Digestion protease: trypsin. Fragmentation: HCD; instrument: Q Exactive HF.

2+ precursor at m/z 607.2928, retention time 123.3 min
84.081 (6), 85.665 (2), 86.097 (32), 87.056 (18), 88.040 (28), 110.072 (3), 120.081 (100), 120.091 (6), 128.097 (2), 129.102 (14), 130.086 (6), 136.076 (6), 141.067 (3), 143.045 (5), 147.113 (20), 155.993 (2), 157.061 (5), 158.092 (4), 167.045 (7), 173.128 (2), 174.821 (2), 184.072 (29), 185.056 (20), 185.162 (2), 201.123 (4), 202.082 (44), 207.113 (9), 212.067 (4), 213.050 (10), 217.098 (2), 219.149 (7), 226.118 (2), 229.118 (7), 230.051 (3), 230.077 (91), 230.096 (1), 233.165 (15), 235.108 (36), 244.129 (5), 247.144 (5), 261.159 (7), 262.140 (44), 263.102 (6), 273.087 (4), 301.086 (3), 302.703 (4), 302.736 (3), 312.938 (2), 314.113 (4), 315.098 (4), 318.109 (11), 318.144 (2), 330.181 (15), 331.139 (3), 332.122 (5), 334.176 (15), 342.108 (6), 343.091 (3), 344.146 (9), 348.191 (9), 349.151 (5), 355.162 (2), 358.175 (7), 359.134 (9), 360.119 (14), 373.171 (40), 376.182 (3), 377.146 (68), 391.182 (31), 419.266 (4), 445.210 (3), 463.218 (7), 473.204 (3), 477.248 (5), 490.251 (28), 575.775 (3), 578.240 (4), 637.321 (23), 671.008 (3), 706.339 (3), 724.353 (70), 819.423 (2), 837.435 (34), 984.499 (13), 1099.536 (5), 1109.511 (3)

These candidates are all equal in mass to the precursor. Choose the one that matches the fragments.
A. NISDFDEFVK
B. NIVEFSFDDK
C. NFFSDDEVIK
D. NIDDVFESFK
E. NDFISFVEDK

Answer: E

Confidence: 99%
Assignments: 84.081 [imm. K-NH3] | 86.097 [imm. L/I] | 87.056 [a(1)] | 88.040 [imm. D] | 120.081 [imm. F] | 129.102 [y(1)-H2O] | 130.086 [y(1)-NH3] | 147.113 [y(1)] | 173.128 [int. IS-CO] | 201.123 [int. IS] | 202.082 [a(2)] | 207.113 [int. SF-CO] | 212.067 [b(2)-H2O] | 213.050 [b(2)-NH3] | 217.098 [int. SF-H2O] | 219.149 [int. FV-CO] | 229.118 [int. VE] | 230.077 [b(2)] | 233.165 [int. FI-CO] | 235.108 [int. SF] | 244.129 [y(2)-H2O] | 247.144 [int. FV] | 261.159 [int. FI] | 262.140 [y(2)] | 263.102 [int. DF] | 330.181 [int. FIS-H2O] | 334.176 [int. SFV] | 344.146 [int. VED] | 348.191 [int. FIS] | 349.151 [a(3)] | 359.134 [b(3)-H2O] | 360.119 [b(3)-NH3] | 373.171 [y(3)-H2O] | 377.146 [b(3)] | 391.182 [y(3)] | 463.218 [int. DFIS] | 473.204 [b(4)-NH3] | 490.251 [y(4)] | 637.321 [y(5)] | 706.339 [y(6)-H2O] | 724.353 [y(6)] | 819.423 [y(7)-H2O] | 837.435 [y(7)] | 984.499 [y(8)] | 1099.536 [y(9)]